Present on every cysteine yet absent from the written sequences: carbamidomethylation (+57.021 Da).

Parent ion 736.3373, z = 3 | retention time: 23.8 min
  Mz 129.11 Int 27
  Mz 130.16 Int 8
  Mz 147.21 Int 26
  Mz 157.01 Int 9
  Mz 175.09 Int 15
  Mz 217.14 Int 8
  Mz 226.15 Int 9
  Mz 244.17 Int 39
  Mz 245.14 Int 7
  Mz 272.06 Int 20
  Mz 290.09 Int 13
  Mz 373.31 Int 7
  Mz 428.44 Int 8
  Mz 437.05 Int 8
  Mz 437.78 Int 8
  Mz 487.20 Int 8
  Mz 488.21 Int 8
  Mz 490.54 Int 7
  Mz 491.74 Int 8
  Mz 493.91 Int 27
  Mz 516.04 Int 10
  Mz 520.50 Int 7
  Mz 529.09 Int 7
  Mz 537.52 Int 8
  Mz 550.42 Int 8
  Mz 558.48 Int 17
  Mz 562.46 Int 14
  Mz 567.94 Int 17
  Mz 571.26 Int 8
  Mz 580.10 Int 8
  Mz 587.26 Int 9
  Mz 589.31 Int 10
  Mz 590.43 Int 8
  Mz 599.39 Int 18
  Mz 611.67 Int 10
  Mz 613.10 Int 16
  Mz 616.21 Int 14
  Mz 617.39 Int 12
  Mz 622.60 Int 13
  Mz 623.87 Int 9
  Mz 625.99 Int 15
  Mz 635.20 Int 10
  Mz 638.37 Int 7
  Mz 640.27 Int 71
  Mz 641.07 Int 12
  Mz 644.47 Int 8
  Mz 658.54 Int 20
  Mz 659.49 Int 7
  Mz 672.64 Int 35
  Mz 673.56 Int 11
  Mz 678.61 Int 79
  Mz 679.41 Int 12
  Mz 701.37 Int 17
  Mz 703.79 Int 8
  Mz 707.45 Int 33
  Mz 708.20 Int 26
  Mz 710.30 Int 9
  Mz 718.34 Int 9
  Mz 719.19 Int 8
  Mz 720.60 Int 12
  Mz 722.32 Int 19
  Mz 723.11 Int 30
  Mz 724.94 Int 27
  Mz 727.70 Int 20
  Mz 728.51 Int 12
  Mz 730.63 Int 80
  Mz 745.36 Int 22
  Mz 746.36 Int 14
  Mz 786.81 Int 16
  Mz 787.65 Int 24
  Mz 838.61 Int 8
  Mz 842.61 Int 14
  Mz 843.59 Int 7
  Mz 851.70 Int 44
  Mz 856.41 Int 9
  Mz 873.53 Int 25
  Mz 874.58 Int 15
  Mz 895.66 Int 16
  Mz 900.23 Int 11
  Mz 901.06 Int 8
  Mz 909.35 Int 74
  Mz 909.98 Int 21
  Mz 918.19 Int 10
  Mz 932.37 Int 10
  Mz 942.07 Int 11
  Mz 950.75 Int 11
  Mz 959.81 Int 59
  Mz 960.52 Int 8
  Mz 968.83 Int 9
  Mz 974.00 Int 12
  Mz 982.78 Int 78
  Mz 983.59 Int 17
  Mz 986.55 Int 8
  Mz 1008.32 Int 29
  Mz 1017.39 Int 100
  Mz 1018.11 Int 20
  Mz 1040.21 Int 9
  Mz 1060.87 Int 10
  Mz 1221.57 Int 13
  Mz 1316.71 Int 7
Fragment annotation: 147.21 y1+, 244.17 y2+, 616.21 y5+, 745.36 y6+, 873.53 y7+, 986.55 y8+, 493.91 y8++, 558.48 y9++, 658.54 y11++, 722.32 y12++, 851.70 y14++, 909.35 y15++, 959.81 y16++, 640.27 y16+++, 1017.39 y17++, 678.61 y17+++, 1060.87 y18++, 707.45 y18+++, 175.09 b2+, 290.09 b3+, 635.20 b6+, 1221.57 b11+, 611.67 b11++, 918.19 b16++, 982.78 b17++, 129.11 y1-H2O+, 226.15 y2-H2O+, 599.39 y5-NH3+, 856.41 y7-NH3+, 157.01 b2-H2O+, 272.06 b3-H2O+, 488.21 b5-H2O+, 1316.71 b12-H2O+, 730.63 p-H2O+++, 874.58 y7+ isotope
Best hit: SSDTDEEKAEEIQESREPK
Confidence: confident, 99%
Elemental formula: C88H143N25O41
Bond coverage: 16 of 18
Organism: Methylorubrum extorquens
Measured neutral mass: 2205.990 Da

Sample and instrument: Organism(s): Methylorubrum extorquens PA1. Sample details: strain: PA1; material: bacterial cells. The protein sample was treated with trypsin for digestion. MS2 spectra: HCD, acquired on Orbitrap Fusion. Fragment tolerance: 0.5 m/z.